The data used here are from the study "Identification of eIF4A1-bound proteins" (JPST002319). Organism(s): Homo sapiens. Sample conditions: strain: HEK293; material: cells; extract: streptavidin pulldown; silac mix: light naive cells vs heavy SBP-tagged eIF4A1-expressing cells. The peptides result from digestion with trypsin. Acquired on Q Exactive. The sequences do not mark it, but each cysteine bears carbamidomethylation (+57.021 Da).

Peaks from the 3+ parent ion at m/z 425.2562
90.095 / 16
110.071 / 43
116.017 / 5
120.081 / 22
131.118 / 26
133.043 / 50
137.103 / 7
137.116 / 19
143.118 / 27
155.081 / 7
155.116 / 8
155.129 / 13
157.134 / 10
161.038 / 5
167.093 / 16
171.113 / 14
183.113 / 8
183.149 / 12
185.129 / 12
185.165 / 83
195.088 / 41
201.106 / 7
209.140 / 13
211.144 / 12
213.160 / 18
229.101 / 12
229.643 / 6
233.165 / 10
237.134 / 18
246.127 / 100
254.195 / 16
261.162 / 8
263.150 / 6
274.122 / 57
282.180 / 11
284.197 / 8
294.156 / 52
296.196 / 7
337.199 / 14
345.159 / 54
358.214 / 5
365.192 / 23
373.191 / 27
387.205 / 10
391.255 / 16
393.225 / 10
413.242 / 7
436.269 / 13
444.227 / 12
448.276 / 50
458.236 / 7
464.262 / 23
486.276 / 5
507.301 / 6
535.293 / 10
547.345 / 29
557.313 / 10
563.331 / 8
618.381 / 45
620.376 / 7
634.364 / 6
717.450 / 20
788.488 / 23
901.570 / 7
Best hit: VLCLAVAVGHVK[Label:13C(6)15N(2)] - 0.99
Chemical formula: C51[13C]6H100N14[15N]2O14S; Calculated monoisotopic mass: 1272.7468 Da; Explained intensity: 51%; Bonds covered: 10 of 11; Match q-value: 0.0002; Source protein: Large ribosomal subunit protein uL1 (RPL10A, P62906); Position in protein: 162-173; Taxon: Homo sapiens; Measured neutral mass: 1272.747 Da
Ions assigned:
  185.165 a2
  345.159 internal-CLA
  294.156 internal-VGH
  448.276 y4
  133.043 Imm-C(cam)
  618.381 y6
  110.071 Imm-H
  547.345 y5
  373.191 b3
  788.488 y8
  365.192 internal-AVGH
  717.450 y7
  137.116 y1-18
  213.160 b2
  254.195 y2
  391.255 y3
  155.129 y1
  444.227 internal-CLAV
  387.205 internal-LCL
  557.313 b5
  393.225 internal-VGHV
  284.197 internal-LAV
  901.570 y9
  486.276 b4